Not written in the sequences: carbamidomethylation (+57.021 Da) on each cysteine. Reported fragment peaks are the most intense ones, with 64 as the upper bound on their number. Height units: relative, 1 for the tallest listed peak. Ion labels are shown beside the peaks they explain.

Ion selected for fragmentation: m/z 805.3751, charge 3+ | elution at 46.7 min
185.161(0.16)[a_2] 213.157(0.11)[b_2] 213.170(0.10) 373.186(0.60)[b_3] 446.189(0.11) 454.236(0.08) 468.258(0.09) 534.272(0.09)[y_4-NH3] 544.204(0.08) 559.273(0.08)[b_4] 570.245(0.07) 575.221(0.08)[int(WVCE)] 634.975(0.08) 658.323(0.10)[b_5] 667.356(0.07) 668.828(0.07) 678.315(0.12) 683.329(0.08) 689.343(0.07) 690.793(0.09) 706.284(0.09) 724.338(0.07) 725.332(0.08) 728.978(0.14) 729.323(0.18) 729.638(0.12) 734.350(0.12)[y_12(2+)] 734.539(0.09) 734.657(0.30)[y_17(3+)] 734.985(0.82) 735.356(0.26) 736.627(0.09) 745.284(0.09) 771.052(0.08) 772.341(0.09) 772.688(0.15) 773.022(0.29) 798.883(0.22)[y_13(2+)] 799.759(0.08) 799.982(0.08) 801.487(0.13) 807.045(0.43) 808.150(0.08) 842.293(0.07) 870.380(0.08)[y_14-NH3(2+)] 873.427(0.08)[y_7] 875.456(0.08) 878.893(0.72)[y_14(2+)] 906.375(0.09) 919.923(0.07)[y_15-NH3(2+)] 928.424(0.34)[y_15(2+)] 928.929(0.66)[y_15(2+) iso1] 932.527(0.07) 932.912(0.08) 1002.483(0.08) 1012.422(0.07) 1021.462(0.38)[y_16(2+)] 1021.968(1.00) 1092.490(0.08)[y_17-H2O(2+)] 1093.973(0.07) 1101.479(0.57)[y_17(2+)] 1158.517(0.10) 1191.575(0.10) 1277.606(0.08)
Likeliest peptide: VICWVCELSQEHQGHQTFR
Conf.: strong, 90%
Matched intensity: 43% | Bonds covered: 7 of 18 | Protein match: E3 ubiquitin-protein ligase TRIM22 (TRIM22, Q8IYM9) | Residues: 114-132 | Order taken from the database: V1-I2, L8-H12, Q13-R19

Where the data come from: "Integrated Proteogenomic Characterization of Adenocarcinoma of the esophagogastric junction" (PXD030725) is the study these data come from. The origin of the sample is Homo sapiens. Sample conditions: material: esophagogastric junction tissue. The proteins underwent trypsin digestion. Instrument | autoflex.